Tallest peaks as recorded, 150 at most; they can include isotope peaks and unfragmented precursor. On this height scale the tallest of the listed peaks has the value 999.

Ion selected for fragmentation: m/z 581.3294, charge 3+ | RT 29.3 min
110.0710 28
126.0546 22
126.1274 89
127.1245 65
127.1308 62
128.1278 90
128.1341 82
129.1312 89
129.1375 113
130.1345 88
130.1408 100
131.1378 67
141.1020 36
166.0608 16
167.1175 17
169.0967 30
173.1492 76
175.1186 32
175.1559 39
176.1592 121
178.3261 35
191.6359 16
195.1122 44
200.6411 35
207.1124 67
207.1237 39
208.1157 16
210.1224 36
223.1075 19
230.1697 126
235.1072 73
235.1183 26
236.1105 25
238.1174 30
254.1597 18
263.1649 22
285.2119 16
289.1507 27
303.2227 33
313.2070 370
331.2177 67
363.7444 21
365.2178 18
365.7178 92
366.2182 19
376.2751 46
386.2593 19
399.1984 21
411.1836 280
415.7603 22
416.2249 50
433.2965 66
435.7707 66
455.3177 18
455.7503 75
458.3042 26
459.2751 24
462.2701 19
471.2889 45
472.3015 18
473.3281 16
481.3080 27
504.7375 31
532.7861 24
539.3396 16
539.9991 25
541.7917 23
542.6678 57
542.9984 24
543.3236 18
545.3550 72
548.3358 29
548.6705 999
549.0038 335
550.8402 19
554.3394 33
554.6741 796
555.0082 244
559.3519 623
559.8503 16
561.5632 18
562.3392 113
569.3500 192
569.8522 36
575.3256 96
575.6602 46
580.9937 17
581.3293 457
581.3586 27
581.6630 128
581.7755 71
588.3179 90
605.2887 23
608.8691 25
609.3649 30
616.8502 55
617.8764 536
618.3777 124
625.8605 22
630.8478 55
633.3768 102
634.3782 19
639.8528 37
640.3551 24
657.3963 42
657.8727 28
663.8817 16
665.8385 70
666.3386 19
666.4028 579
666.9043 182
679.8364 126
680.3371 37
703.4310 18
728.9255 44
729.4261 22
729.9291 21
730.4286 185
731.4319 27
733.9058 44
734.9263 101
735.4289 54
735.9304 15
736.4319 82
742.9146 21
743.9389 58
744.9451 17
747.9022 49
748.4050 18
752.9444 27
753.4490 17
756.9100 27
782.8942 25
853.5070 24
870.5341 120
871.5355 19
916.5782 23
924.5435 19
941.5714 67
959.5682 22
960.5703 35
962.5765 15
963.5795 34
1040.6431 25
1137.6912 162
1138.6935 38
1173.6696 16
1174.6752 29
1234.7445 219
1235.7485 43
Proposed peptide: [TMT6plex]-T[Phospho]PPPVAPK[TMT6plex]PGSR (99%)
Formula: C70[13C]8H131N18[15N]2O22P; Intensity explained: 52%; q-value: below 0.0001; Stretches of unproven order: P7-K8, P9-S11
Marked peaks: 126.1274: reporter, 127.1245: reporter, 127.1308: reporter, 128.1278: reporter, 128.1341: reporter, 129.1312: reporter, 129.1375: reporter, 130.1345: reporter, 130.1408: reporter, 131.1378: reporter, 141.1020: int. AP-28, 167.1175: int. PP-28, 169.0967: int. AP, 175.1186: y1, 195.1122: int. PP, 230.1697: intact tag, 365.2178: int. PPVA, 399.1984: y4-17, 411.1836: b1, 416.2249: y4, 435.7707: y6(2+), 455.3177: int. PK[TMT6plex], 462.2701: int. PPPVA, 471.2889: y7(2+), 548.6705: precursor-98(3+), 549.0038: precursor-98(3+) 13C, 569.3500: y9(2+), 569.8522: y9(2+) 13C, 575.3256: precursor-18(3+), 575.6602: precursor-18(3+) 13C, 581.3293: precursor(3+), 581.6630: precursor(3+) 13C, 605.2887: b3, 608.8691: y10-18(2+), 609.3649: y10-17(2+), 617.8764: y10(2+), 618.3777: y10(2+) 13C, 657.3963: y11-18(2+), 663.8817: b8(2+), 666.4028: y11(2+), 666.9043: y11(2+) 13C, 703.4310: b5-98, 853.5070: y6-17, 870.5341: y6, 871.5355: y6 13C, 924.5435: y7-17, 941.5714: y7, 1040.6431: y8, 1137.6912: y9, 1138.6935: y9 13C, 1234.7445: y10, 1235.7485: y10 13C

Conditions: Derived from Mus musculus. The proteins had been digested by trypsin. Which instrument? Orbitrap Fusion Lumos.